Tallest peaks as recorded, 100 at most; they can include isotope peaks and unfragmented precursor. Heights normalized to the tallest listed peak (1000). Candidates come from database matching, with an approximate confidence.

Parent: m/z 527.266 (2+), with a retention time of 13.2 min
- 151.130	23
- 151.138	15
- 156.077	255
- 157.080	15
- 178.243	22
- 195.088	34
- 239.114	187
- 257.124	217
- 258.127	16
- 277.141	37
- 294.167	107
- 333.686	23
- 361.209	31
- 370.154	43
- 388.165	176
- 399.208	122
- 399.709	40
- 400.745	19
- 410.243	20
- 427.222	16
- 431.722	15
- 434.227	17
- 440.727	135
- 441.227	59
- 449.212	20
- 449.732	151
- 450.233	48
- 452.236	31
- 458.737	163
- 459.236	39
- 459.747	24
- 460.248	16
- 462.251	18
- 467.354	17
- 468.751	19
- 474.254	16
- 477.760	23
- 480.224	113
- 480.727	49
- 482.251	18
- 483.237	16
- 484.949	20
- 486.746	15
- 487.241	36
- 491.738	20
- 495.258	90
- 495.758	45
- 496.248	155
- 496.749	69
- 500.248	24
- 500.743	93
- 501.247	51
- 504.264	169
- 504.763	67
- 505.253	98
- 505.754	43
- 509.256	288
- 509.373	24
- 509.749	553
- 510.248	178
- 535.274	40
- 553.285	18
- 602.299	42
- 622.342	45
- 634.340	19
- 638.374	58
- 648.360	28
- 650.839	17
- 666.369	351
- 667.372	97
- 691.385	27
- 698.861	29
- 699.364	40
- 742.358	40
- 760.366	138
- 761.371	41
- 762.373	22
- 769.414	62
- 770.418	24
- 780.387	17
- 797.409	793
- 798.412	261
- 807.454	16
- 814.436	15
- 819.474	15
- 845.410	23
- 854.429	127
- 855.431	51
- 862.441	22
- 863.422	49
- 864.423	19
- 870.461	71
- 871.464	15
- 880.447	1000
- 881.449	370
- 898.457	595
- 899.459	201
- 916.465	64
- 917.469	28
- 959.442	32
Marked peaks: 156.08 [y1] | 257.12 [y2] | 388.17 [y3] | 602.30 [y5] | 760.37 [y7] | 916.47 [y8] | 458.74 [y8++] | 294.17 [b2] | 452.24 [b4] | 553.29 [b5] | 666.37 [b6] | 333.69 [b6++] | 797.41 [b7] | 399.21 [b7++] | 898.46 [b8] | 449.73 [b8++] | 239.11 [y2-H2O] | 370.15 [y3-H2O] | 483.24 [y4-H2O] | 742.36 [y7-H2O] | 434.23 [b4-H2O] | 535.27 [b5-H2O] | 648.36 [b6-H2O] | 780.39 [b7-NH3] | 880.45 [b8-H2O] | 440.73 [b8-H2O++] | 638.37 [a6] | 769.41 [a7] | 870.46 [a8] | 157.08 [y1 13C] | 258.13 [y2 13C] | 399.71 [b7++ 13C] | 441.23 [b8-H2O++ 13C] | 450.23 [b8++ 13C] | 459.24 [y8++ 13C] | 667.37 [b6 13C] | 761.37 [y7 13C] | 762.37 [y7 13C2] | 770.42 [a7 13C] | 798.41 [b7 13C] | 871.46 [a8 13C] | 881.45 [b8-H2O 13C] | 899.46 [b8 13C] | 917.47 [y8 13C]
Best hit: HRGTTIMTH (confidence 0.99)
PTMs: none; Calculated mass: 1052.5185 Da; Cleavages seen: 7 of 8; From protein: CD177 antigen (CD177, Q8N6Q3); Position in protein: 212-220; Organism: Homo sapiens; Precursor neutral mass: 1052.517 Da; Stretches of unproven order: G3-T4

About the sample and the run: Derived from Homo sapiens. The peptides were measured without protease digestion. Ion dissociation was performed by CID.